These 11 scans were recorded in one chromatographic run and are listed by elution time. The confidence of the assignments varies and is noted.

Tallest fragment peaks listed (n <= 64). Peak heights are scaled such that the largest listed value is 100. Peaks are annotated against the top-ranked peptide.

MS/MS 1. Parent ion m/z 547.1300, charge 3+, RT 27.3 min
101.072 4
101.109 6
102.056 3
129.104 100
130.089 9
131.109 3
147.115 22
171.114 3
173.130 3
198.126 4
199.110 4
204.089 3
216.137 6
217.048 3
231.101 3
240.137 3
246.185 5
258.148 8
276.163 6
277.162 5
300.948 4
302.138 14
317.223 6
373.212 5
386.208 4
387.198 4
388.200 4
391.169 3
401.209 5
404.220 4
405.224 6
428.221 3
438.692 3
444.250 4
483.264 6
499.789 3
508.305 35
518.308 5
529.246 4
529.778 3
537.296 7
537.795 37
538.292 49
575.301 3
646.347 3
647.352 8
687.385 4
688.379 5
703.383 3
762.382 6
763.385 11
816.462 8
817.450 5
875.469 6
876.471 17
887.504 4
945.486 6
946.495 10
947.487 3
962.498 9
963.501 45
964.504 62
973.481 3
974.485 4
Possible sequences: not identified

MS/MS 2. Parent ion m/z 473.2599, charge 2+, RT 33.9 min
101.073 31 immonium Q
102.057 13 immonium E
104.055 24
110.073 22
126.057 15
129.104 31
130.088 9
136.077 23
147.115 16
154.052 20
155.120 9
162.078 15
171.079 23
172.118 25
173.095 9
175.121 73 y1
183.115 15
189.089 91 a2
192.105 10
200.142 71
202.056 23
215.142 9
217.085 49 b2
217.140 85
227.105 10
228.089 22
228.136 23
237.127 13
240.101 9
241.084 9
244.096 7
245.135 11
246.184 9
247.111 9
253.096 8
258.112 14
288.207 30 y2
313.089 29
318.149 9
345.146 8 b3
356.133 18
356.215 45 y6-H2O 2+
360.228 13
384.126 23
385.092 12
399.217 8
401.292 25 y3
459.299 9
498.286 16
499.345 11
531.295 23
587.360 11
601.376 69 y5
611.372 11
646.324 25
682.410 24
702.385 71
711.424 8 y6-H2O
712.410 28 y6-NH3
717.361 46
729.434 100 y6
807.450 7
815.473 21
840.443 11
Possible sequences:
- SEQEALIR 70%
- anything else 30%

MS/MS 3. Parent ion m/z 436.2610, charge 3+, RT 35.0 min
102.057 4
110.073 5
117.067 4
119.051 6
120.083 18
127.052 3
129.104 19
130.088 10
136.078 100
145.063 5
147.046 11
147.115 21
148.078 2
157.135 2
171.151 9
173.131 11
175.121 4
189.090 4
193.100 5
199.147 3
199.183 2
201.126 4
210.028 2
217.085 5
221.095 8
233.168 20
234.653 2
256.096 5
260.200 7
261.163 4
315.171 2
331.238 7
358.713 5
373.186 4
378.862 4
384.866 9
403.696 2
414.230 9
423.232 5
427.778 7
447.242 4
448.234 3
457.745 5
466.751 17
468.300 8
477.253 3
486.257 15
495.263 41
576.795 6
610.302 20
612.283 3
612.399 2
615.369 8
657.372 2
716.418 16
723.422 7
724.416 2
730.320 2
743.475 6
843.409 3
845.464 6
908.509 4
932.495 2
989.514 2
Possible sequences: unknown

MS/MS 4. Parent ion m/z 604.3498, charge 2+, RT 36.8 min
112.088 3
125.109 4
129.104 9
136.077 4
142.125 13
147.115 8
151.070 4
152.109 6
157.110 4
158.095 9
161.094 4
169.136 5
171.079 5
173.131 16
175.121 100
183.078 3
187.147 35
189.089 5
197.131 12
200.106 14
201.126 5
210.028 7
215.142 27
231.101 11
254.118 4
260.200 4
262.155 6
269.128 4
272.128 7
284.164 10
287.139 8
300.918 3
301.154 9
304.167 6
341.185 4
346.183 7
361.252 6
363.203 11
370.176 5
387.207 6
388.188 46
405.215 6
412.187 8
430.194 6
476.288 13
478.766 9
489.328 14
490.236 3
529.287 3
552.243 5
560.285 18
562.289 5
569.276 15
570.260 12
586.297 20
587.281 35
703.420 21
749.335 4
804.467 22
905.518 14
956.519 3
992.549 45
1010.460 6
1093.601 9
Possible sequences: no confident match

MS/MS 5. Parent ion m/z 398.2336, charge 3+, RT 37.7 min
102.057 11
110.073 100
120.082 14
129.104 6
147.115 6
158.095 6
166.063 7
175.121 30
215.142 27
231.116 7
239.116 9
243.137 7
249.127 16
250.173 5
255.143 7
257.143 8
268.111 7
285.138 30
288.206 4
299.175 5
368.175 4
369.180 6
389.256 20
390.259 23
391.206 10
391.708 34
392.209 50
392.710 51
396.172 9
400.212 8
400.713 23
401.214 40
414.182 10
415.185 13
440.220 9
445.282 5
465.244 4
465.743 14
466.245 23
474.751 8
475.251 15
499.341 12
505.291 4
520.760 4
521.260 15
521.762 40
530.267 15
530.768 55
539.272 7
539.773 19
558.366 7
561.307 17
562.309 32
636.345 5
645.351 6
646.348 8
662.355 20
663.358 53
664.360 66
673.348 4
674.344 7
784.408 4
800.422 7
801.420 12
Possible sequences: unassigned

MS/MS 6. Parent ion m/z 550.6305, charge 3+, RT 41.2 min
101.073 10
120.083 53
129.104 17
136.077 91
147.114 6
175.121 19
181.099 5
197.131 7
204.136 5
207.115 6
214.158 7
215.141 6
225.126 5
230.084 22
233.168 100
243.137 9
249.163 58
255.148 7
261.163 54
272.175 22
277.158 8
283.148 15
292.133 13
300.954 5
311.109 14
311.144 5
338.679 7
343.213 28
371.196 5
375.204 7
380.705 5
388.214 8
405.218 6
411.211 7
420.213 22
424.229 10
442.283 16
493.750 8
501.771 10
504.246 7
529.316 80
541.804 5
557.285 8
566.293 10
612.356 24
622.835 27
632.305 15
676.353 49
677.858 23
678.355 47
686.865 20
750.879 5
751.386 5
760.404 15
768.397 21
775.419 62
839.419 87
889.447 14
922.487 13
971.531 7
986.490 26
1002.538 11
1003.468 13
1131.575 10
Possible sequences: no peptide assigned

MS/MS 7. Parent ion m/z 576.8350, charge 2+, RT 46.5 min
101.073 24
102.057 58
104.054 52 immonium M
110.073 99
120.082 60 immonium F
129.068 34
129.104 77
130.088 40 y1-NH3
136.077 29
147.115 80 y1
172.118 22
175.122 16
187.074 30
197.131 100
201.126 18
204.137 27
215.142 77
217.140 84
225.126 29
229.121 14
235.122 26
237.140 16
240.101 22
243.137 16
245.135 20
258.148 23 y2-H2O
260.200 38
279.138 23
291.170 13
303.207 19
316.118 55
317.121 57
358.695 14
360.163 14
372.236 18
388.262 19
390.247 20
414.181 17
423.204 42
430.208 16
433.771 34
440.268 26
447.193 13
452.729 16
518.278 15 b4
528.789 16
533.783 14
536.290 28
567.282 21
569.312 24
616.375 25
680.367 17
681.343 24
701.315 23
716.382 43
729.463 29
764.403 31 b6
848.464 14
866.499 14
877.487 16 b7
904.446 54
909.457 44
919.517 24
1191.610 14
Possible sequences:
- TRLM[Oxidation]FVIEK 60%
- anything else 40%

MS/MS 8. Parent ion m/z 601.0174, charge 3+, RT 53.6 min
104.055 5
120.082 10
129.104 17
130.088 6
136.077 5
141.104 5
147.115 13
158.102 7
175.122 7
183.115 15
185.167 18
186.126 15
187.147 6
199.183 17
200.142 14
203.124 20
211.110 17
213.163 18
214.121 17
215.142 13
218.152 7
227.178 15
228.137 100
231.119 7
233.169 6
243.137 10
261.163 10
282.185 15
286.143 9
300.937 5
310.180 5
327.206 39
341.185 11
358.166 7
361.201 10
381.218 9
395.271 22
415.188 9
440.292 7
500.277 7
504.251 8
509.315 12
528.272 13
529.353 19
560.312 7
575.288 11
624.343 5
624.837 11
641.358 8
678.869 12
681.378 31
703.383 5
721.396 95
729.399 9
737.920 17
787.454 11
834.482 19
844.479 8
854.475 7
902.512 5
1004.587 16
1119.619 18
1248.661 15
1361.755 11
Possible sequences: no reliable match

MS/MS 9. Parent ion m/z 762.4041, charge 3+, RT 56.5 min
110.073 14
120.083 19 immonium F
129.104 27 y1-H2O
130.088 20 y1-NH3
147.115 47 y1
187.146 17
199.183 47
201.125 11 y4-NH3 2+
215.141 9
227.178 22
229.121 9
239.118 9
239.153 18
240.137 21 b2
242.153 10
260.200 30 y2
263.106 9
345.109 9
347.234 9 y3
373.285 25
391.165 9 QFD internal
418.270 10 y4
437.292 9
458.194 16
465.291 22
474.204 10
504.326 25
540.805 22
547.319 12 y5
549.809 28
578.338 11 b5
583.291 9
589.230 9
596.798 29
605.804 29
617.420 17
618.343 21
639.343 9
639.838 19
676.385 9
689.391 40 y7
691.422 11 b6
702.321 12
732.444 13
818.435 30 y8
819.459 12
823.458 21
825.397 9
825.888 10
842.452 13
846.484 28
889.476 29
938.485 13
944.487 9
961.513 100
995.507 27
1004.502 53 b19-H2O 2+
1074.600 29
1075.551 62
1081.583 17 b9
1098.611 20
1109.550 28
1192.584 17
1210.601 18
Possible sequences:
- [Gln->pyro-Glu]-QKPQILQFDIADSEAAEASLK 99%
Mods: cyclisation to pyroglutamate on the N-terminus; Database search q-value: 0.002
Likely co-fragmented peptide: IITHPNFNGNTLDNDIMLIK, 3+, precursor 761.74. Ions: b2 at 227.178 | y3 at 373.285 | b4 at 465.291 | y4 at 504.326 | b6 at 676.385 | y6 at 732.444 | b7 at 823.458 | y7 at 846.484 | y8 at 961.513 | y9 at 1074.600

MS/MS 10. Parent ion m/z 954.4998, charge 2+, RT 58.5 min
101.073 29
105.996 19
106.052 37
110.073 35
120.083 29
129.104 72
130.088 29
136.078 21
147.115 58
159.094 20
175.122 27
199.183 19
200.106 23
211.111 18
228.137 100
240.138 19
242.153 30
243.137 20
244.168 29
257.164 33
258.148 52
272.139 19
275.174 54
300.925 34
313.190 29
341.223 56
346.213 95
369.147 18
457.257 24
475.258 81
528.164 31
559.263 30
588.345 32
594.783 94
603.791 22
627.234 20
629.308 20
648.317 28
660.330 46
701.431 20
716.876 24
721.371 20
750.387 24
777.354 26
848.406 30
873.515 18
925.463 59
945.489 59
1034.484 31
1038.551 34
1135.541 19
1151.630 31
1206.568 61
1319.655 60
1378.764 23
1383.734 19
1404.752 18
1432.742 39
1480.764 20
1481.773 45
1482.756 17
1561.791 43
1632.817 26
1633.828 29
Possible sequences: unidentified

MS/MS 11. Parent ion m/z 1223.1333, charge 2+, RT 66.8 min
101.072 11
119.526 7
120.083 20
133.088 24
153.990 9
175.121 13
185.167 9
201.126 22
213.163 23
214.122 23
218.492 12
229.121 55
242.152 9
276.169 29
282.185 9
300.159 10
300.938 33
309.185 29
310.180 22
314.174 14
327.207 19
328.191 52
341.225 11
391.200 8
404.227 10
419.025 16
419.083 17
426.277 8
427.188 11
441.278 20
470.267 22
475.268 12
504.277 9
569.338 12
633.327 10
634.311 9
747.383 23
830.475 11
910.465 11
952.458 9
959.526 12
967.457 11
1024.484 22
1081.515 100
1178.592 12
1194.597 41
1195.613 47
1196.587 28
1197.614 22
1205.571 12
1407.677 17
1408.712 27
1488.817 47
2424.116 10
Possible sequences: not identified

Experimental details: Recorded for this sample: material: bacterial cells; medium: meat simulation medium; time: exponential growth phase. Proteolytic enzyme: trypsin. The instrument in this experiment was Q Exactive HF-X; ions were fragmented by HCD.